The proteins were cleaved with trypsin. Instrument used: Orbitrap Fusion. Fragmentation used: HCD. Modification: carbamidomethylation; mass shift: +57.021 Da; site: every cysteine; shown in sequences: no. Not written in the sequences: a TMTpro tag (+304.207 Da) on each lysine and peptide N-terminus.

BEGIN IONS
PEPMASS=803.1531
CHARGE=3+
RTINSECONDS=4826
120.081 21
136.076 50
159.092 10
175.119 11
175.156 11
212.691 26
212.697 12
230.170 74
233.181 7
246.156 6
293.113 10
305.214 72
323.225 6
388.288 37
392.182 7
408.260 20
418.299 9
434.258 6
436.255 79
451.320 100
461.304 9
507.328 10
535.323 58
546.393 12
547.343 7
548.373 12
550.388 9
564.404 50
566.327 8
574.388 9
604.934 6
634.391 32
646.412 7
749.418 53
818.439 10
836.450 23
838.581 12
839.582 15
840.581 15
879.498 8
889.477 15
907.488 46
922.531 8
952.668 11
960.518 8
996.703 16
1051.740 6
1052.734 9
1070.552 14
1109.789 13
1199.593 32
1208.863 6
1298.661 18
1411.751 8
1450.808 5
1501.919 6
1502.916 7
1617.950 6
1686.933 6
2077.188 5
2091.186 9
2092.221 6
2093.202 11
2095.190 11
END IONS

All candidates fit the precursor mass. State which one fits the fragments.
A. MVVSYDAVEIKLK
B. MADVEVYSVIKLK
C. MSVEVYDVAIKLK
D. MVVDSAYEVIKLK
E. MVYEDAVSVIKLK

Candidate D.

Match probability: 99%
Marked peaks:
  451.320 y1
  436.255 b1
  305.214 intact tag
  535.323 b2
  749.418 b4
  564.404 y2
  136.076 immonium Y
  907.488 b6
  1199.593 b8
  634.391 b3
  836.450 b5
  408.260 a1
  1298.661 b9
  996.703 y3
  889.477 b6-H2O
  1070.552 b7
  1109.789 y4
  546.393 y2-H2O
  818.439 b5-H2O
  507.328 a2
  293.113 internal-YE
  1411.751 b10
  922.531 b11 2+
  879.498 a6
  392.182 internal-YEV
  1208.863 y5
  604.934 y5 2+